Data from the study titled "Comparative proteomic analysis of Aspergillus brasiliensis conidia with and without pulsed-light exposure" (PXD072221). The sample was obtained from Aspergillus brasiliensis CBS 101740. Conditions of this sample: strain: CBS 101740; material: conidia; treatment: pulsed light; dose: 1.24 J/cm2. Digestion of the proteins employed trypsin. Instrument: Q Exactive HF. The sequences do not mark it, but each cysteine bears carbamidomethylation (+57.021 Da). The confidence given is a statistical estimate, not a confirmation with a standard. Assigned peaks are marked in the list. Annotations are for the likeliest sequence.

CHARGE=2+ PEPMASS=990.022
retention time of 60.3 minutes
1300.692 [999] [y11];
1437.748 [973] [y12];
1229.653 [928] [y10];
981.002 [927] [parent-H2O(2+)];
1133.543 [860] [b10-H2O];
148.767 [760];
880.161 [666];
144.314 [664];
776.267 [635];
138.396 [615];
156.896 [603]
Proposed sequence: EADLIHATHYANELLLR
ID confidence: tentative, 60%
Other contenders: n/a
Neutral mass: 1978.029 Da